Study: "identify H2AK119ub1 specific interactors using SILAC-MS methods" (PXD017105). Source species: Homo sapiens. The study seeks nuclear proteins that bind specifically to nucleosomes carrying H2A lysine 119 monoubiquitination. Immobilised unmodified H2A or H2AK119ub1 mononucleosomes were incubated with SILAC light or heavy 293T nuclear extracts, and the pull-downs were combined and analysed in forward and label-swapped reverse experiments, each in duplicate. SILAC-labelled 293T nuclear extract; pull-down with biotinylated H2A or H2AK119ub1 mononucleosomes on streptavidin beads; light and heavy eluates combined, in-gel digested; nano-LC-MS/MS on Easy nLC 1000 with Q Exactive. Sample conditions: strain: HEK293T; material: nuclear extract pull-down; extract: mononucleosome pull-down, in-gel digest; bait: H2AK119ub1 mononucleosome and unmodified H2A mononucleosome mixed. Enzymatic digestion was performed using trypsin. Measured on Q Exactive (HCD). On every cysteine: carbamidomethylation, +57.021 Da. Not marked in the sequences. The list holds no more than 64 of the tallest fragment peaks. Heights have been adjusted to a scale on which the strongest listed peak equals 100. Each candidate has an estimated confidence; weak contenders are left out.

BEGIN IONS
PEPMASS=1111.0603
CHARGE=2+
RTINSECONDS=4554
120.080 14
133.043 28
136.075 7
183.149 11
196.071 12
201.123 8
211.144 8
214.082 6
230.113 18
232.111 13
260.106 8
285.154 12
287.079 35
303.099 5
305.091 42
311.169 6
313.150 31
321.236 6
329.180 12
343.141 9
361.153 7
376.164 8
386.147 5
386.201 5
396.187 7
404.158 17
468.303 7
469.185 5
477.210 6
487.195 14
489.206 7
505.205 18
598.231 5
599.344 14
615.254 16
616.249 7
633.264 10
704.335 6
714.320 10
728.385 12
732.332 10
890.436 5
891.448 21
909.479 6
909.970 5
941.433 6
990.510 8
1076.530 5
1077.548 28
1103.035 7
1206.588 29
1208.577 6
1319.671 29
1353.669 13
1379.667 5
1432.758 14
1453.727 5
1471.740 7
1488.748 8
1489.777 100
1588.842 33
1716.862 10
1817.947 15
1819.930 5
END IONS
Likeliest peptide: GSCVTQVGLLESVYEMFR[+10.0083]K[+8.0142], probability 99%
PTMs: a heavy SILAC label on R18 and a heavy SILAC label on K19
Chemical formula: C84[13C]12H155N19[15N]6O30S2
Calculated monoisotopic mass: 2220.1038 Da
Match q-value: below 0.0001
Observed mass: 2220.106 Da
Order taken from the database: G1-C3, R18-K19
Assignments:
120.08  imm F
133.04  imm C(cam)
136.08  imm Y
201.12  VT internal
230.11  TQ internal
232.11  CV-CO internal
260.11  CV internal
285.15  QVG internal
287.08  b3-H2O
305.09  b3
311.17  VTQ-H2O internal
321.24  y2
329.18  VTQ internal
343.14  CVT-H2O internal
361.15  CVT internal
376.16  a4
386.15  b4-H2O
386.20  TQVG internal
404.16  b4
468.30  y3
477.21  a5
487.20  b5-H2O
505.21  b5
599.34  y4
615.25  b6-H2O
633.26  b6
704.34  a7
714.32  b7-H2O
728.39  y5
732.33  b7
891.45  y6
909.48  y15(2+)
990.51  y7
1077.55  y8
1206.59  y9
1319.67  y10
1432.76  y11
1489.78  y12
1588.84  y13
1817.95  y15